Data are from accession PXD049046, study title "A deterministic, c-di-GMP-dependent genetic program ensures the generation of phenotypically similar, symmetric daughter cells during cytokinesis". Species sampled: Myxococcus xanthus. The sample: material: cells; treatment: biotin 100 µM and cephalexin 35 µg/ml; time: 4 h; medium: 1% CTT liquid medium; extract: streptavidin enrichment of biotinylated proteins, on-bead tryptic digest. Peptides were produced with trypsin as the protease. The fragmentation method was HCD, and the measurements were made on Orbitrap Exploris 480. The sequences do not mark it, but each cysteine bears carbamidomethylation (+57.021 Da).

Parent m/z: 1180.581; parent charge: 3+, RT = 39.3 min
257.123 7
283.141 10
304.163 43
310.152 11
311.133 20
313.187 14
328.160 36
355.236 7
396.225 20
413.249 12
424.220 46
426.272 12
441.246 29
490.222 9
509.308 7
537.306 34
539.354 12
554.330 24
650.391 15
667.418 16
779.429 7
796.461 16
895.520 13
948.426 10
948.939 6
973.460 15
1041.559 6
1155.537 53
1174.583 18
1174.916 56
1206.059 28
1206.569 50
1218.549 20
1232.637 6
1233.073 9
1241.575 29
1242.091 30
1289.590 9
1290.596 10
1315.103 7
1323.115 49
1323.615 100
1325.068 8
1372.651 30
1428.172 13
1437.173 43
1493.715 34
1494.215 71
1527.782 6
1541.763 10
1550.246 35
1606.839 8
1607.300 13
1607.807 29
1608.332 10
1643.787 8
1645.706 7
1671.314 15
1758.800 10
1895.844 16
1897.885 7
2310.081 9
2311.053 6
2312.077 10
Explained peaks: 257.123 b3, 304.163 y2, 310.152 b4-H2O, 311.133 b4-NH3, 313.187 internal AGAI, 328.160 b4, 355.236 internal GAIL, 413.249 a5, 424.220 b5-NH3, 441.246 b5, 490.222 y4, 537.306 b6-NH3, 554.330 b6, 650.391 b7-NH3, 667.418 b7, 779.429 b8-NH3, 796.461 b8, 895.520 b9, 948.426 y16++, 973.460 y9, 1041.559 b10-NH3, 1155.537 y20++, 1174.583 p-H2O+++, 1174.916 p-NH3+++, 1206.059 y21++, 1206.569 y21++ iso1, 1218.549 y12, 1233.073 y22-NH3++, 1241.575 y22++, 1289.590 y13, 1290.596 y13 iso1, 1323.115 y23++, 1323.615 y23++ iso1, 1372.651 y24++, 1428.172 y25-H2O++, 1437.173 y25++, 1493.715 y26++, 1494.215 y26++ iso1, 1541.763 y27-NH3++, 1550.246 y27++, 1758.800 y15, 1895.844 y16, 2310.081 y20
Leading candidate: QAGAILLEVYATPFAVHDK(bio)AGGMGPVTEADER (confidence 0.55)